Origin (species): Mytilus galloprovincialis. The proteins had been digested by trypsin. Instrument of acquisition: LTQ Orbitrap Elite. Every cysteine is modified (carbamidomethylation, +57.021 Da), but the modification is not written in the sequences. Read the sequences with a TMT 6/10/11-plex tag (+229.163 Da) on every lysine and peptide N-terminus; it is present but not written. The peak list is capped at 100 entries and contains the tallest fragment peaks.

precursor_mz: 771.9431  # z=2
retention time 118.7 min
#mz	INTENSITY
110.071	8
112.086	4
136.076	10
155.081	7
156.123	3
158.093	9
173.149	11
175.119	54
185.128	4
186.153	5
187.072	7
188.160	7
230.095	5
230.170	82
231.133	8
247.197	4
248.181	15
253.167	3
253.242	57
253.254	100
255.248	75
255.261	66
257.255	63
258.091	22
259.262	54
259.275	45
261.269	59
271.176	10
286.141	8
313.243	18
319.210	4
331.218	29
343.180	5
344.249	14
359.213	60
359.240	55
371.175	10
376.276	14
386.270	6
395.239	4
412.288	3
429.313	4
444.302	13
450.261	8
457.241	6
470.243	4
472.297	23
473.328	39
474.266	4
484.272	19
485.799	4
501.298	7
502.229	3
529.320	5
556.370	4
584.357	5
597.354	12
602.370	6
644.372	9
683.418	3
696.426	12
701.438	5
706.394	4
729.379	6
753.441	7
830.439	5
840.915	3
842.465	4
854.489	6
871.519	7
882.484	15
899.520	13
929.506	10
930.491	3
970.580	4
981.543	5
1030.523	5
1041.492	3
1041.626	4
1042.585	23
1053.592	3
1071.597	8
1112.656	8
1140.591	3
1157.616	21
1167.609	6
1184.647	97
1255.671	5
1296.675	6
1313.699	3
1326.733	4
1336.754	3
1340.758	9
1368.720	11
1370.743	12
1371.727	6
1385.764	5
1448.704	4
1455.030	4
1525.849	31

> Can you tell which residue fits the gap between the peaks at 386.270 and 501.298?
Between the peaks lies a gap of 115.028, matching aspartate (D), for which the residue mass is 115.027.

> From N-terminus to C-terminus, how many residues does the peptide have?
It contains 12 residues.

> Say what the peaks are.
112.086 immonium R-NH3
158.093 y1-NH3
175.119 y1
230.170 cleaved tag
271.176 y2-NH3
286.141 internal-VGE
359.240 y3
386.270 b1
450.261 b6^2
457.241 y4-NH3
474.266 y4
484.272 b2-NH3
501.298 b2
597.354 b3-NH3
644.372 y6
696.426 b4-NH3
753.441 b5-NH3
830.439 y8
871.519 a6
882.484 b6-NH3
899.520 b6
929.506 y9
1042.585 y10
1140.591 y11-NH3
1157.616 y11
1167.609 b9-NH3
1184.647 b9

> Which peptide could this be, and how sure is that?
RDIVGEVADAIR (99%)

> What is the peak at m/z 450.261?
m/z 450.261 = b6^2; the first 6 residues (RDIVGE), charge 2+.

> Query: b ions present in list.
b1, b2, b6 and b9.